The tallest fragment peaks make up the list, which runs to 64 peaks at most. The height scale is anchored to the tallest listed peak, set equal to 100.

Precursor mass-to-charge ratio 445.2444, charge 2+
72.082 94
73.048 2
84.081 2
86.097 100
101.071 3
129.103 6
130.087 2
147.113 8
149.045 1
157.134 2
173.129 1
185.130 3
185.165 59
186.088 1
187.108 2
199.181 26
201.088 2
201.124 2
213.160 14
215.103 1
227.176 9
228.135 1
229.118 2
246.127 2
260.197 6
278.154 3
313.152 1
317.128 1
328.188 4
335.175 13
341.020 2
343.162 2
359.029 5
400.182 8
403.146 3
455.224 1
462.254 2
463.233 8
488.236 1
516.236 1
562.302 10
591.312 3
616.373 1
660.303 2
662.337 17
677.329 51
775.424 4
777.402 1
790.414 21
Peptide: VLDVQGMK
Certainty: secure
Formula: C38H68N10O12S
Calculated mass: 888.4739 Da
Bonds covered: 7 of 7
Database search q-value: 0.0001
Protein match: Pyruvate kinase (pyk, A0A6L9JL40)
Protein's organism: Photorhabdus laumondii
Precursor neutral mass: 888.474 Da
Residues whose order the peaks leave open: none
Peaks accounted for:
147.113  y1
278.154  y2
335.175  y3
463.233  y4
562.302  y5
677.329  y6
790.414  y7
213.160  b2
328.188  b3
129.103  y1-18
130.087  y1-17
660.303  y6-17
185.165  a2
186.088  internal-QG
187.108  internal-DV-28
201.124  internal-LD-28
215.103  internal-DV
228.135  internal-VQ
229.118  internal-LD
317.128  internal-QGM
343.162  internal-DVQ
400.182  internal-DVQG
72.082  immonium V
84.081  immonium K-17
86.097  immonium L/I
101.071  immonium Q

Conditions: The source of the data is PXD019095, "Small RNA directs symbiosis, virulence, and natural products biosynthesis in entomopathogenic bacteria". Source species: Photorhabdus laumondii. Proteolytic enzyme: trypsin. Measurements were performed with Q Exactive as the instrument.